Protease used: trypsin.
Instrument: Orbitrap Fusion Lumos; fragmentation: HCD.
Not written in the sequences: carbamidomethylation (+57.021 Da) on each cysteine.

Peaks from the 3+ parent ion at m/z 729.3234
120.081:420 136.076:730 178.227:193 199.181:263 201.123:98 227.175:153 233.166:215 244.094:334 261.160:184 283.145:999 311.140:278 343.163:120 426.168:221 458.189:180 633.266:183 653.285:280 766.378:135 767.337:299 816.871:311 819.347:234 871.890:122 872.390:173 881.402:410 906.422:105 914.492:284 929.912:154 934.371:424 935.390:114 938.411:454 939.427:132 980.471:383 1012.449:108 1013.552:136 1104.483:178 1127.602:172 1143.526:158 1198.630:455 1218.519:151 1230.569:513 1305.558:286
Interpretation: YFDQVDISNGLDWSM[Oxidation]DHK - 0.99
Elemental formula: C96H136N24O33S
Precursor mass error: +2.8 ppm
Intensity explained: 66%
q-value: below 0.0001
Precursor neutral mass: 2184.948 Da
Identified fragments: imm(F) (120.081) | imm(Y) (136.076) | IS internal (201.123) | DQ internal (244.094) | a2 (283.145) | b2 (311.140) | DQV internal (343.163) | b3 (426.168) | DQVD internal (458.189) | y5 (633.266) | b5 (653.285) | y13²⁺ (767.337) | y14²⁺ (816.871) | y6 (819.347) | y15-H2O²⁺ (871.890) | y15-NH3²⁺ (872.390) | b7 (881.402) | y16-NH3²⁺ (929.912) | y7 (934.371) | y16²⁺ (938.411) | y9 (1104.483) | y10 (1218.519) | y11 (1305.558)